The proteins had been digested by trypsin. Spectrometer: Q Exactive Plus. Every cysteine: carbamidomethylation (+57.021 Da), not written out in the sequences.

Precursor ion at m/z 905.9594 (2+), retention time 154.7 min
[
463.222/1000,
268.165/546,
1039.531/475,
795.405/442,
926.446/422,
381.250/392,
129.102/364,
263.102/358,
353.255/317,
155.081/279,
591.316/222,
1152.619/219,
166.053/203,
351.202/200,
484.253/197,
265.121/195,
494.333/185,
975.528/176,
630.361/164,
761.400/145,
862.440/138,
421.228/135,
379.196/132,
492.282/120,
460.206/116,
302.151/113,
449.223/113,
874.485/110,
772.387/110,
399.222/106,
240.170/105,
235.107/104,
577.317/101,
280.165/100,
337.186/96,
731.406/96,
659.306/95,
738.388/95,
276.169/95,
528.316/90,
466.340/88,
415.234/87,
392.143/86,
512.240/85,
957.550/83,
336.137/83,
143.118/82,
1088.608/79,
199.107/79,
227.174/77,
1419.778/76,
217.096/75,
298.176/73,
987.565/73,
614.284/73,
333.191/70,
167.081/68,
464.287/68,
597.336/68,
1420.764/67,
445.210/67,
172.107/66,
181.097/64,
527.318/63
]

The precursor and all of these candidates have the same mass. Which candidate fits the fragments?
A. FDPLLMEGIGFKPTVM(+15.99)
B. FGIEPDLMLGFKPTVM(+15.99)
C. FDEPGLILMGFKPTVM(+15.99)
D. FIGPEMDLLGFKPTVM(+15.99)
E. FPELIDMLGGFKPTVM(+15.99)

Candidate C, FDEPGLILMGFKPTVM(+15.99). The matched b and y ions number 7 for A, 10 for B, 14 for C, 7 for D and 6 for E.

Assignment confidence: 99%
Marked peaks: 166.053 is y1 | 235.107 is a2 | 263.102 is b2 | 265.121 is y2 | 268.165 is internal-PGL | 280.165 is internal-PTV-18 | 298.176 is internal-PTV | 302.151 is internal-LMG | 333.191 is internal-GFK | 336.137 is internal-MGF | 381.250 is internal-PGLI | 392.143 is b3 | 399.222 is y4-64 | 415.234 is internal-ILMG | 445.210 is y4-18 | 449.223 is internal-LMGF | 463.222 is y4 | 494.333 is internal-PGLIL | 527.318 is y5-64 | 591.316 is y5 | 659.306 is b6 | 731.406 is y7-64 | 738.388 is y6 | 772.387 is b7 | 795.405 is y7 | 926.446 is y8 | 975.528 is y9-64 | 1039.531 is y9 | 1152.619 is y10 | 1419.778 is y13